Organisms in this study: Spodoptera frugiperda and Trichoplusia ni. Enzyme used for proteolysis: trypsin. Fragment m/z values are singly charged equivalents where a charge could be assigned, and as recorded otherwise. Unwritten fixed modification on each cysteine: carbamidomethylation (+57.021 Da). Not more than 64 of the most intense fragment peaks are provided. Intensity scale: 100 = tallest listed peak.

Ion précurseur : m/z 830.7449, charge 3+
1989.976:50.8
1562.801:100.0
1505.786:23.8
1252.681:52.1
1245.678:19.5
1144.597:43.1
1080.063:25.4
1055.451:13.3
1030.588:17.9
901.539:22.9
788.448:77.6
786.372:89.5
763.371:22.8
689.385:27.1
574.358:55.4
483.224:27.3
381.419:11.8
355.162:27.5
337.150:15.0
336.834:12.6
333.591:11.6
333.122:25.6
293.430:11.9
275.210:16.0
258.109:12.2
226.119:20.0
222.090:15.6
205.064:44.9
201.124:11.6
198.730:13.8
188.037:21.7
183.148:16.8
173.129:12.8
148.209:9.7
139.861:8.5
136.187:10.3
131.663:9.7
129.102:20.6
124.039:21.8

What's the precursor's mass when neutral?
Multiplying (m/z − 1.00728) by 3 gives a neutral mass of 2489.213 Da.

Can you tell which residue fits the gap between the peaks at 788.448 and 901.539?
The gap amounts to 113.091; the matching residue is leucine or isoleucine (L/I) at residue mass 113.084.

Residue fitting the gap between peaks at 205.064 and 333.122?
Gap: 128.058 | Match: glutamine (Q) | Residue mass: 128.059

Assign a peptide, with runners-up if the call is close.
GM(ox)QPQEQLGPYTNELVDGEIKK (0.99)

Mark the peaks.
y2 at 275.21 | y5 at 574.36 | y6 at 689.39 | y7 at 788.45 | y8 at 901.54 | y9 at 1030.59 | y11 at 1245.68 | y13 at 1505.79 | y14 at 1562.80 | b2 at 205.06 | b3 at 333.12 | y1-H2O at 129.10 | internal QP at 226.12 | internal QE at 258.11 | internal PQE-H2O at 337.15 | internal PQE at 355.16 | internal QPQE at 483.22

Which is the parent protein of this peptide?
Uncharacterized protein LOC113504345 isoform X1 (LOC113504345, A0A7E5WNX0, Trichoplusia ni), residues 1348 to 1369.

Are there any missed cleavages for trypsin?
1, C-terminal to K21.

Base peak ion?
That peak, m/z 1562.801, is y14: the last 14 residues (GPYTNELVDGEIKK), charge 1+.